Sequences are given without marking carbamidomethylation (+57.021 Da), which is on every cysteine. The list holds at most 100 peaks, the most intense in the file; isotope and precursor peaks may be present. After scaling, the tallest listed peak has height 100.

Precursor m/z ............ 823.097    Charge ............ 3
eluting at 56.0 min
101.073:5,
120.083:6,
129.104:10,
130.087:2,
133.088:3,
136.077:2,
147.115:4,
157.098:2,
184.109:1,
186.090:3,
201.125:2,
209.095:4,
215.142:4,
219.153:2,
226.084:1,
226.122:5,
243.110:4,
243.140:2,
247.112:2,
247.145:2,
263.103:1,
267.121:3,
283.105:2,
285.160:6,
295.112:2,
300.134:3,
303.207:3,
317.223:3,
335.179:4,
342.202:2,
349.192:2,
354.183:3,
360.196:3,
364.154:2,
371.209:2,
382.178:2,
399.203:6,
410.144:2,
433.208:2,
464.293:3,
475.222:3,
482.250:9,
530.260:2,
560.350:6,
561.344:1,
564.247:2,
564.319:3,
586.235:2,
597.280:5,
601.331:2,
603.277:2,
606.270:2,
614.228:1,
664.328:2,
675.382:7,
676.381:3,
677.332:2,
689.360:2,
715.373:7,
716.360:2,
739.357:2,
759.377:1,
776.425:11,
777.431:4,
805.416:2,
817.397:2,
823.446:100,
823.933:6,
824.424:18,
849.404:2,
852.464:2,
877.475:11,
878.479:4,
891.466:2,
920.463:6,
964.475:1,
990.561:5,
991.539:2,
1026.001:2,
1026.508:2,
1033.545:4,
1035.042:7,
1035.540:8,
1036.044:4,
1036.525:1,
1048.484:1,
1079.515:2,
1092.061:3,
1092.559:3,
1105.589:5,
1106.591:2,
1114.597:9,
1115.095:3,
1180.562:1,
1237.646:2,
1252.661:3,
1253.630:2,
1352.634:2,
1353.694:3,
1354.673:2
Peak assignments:
147.115 y1 +K
303.207 y3 +GV
560.350 y6 +GSI
675.382 y7 +D
776.425 y8 +T
877.475 y9 +T
990.561 y10 +L
1105.589 y11 +D
1252.661 y12 +F
1035.042 y19^2
1092.061 y20^2 +N
157.098 b2 +VG
285.160 b3 +Q
399.203 b4 +N
739.357 b13^2
130.087 y1-NH3
382.178 b4-NH3
129.104 a2
371.209 a4
300.134 int(GQN)
364.154 int(TFD)
101.073 immonium Q
120.083 immonium F
676.381 y7 M+1
777.431 y8 M+1
878.479 y9 M+1
1035.540 y19^2 M+1
1036.044 y19^2 M+2
1092.559 y20^2 M+1
1106.591 y11 M+1
Best candidate: VGQNPDFDKLTFDLTTDGSIGVK
Chance of being right: 99%
Chemical formula: C109H171N27O38
Share of listed intensity explained: 32%
Bonds covered: 12 of 22
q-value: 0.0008
Protein's organism: Brochothrix thermosphacta
Observed mass: 2466.269 Da
Stretches of unproven order: V1-G2, P5-T11, G18-I20, G21-V22

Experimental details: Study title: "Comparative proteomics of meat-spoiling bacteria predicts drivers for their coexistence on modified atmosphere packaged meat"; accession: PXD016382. Recorded for this sample: material: bacterial cells; medium: meat simulation medium; time: exponential growth phase. The protein sample was treated with trypsin for digestion. Precursors were fragmented using HCD; instrument: Q Exactive HF-X.